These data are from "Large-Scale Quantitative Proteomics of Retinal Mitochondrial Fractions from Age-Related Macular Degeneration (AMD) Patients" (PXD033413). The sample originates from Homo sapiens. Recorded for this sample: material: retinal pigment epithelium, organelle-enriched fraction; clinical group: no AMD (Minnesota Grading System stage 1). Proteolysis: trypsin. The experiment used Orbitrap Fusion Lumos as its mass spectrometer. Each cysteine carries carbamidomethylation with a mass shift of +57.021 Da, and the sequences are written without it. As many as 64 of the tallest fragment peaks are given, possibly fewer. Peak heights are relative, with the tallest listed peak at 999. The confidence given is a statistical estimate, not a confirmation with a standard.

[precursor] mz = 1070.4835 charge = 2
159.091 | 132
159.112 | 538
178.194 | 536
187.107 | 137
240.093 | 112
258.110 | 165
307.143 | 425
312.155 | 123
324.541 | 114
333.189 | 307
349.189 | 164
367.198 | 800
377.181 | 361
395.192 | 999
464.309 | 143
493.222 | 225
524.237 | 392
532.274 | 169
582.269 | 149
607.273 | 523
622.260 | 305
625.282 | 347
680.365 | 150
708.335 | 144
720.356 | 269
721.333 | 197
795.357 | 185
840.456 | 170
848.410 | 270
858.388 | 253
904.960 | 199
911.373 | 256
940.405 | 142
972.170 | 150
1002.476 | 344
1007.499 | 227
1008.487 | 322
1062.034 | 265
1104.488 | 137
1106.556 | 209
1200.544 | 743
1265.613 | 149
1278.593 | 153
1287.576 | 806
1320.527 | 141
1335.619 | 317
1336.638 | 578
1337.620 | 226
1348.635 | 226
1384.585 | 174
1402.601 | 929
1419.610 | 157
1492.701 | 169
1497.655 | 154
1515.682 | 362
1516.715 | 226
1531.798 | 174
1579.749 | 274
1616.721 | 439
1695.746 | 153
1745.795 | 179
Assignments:
imm(W) 159.091
int SV-CO 159.112
int SV 187.107
y2 307.143
a4 367.198
b4-H2O 377.181
b4 395.192
y3 493.222
b5 524.237
b6-H2O 607.273
y4 622.260
b6 625.282
b7-H2O 720.356
y5 721.333
y6 858.388
y10 1200.544
y11 1287.576
y12-H2O 1384.585
y12 1402.601
y13 1515.682
y14 1616.721
Ranked matches:
1) (pyro)-QPSVETLDSPTGSHVEWCK 0.99
Formula: C92H138N24O33S; Explained intensity: 53%; Organism: Homo sapiens; Order not fixed by the main ion series: Q1-V4, P10-S13, C18-K19